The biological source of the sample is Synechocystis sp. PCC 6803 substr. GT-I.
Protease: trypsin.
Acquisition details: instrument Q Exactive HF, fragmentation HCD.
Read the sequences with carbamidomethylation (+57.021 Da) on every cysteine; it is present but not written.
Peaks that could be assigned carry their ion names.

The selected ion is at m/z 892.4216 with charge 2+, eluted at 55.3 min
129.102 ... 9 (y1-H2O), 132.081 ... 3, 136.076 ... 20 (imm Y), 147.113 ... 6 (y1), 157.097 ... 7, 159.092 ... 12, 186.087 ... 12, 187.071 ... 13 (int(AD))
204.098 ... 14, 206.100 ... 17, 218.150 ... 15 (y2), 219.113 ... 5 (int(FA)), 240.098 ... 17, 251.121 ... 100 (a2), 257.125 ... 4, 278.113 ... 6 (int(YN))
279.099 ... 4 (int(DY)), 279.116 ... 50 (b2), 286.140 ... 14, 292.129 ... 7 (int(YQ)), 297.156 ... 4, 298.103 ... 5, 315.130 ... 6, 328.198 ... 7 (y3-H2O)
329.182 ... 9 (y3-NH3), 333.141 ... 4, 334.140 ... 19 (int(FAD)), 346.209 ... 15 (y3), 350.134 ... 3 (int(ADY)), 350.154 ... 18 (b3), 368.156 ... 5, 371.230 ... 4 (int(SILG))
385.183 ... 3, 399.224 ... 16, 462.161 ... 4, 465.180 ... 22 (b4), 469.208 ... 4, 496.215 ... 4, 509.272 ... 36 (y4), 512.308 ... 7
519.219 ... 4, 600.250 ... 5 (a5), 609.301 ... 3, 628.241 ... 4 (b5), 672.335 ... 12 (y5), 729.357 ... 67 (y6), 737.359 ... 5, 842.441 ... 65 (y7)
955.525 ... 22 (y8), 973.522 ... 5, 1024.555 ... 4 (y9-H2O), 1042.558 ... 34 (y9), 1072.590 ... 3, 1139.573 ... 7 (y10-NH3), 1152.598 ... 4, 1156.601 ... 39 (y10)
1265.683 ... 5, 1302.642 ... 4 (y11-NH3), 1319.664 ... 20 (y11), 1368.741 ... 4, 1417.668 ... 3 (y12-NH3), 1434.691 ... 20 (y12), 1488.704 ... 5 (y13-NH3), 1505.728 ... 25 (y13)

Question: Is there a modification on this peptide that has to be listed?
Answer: Nope.

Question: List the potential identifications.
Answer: MFADYNSILGYYQAK
Estimated confidence: 99%
Also possible: none